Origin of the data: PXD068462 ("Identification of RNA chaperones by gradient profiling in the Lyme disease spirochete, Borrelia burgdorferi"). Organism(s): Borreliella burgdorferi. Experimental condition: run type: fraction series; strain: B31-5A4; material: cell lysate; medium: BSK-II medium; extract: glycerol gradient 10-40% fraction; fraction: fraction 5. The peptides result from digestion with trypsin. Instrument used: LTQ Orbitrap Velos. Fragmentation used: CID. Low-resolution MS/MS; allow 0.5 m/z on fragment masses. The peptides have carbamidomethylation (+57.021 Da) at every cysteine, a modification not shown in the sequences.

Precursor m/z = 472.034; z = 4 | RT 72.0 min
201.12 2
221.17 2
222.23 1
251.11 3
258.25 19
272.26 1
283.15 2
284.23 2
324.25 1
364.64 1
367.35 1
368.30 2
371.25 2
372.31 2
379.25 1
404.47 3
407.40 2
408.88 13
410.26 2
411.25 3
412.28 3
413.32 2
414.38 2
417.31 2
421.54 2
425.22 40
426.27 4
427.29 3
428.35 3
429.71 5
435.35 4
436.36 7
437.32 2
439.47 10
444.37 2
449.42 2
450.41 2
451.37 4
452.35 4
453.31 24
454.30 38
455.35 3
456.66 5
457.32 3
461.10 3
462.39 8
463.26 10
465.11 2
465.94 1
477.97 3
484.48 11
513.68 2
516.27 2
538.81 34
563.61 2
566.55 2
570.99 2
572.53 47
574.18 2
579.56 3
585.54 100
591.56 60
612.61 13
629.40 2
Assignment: IGTYVKPGDILVGKVTPK
Estimated confidence: 99%
Not ruled out: n/a
Mods: none
Chemical formula: C88H149N21O24
Monoisotopic mass: 1884.1084 Da
Bond coverage: 6 of 17
Source protein: DNA-directed RNA polymerase subunit beta (rpoB, Q59191)
Residues: 822-839
Observed mass: 1884.107 Da
Peak assignments:
408.88 → b8 2+ or y12 3+
435.35 → b4
477.97 → y9 2+
484.48 → y14 3+
538.81 → y15 3+
572.53 → y5 or y16 3+
579.56 → b11 2+
591.56 → y17 3+
612.61 → y12 2+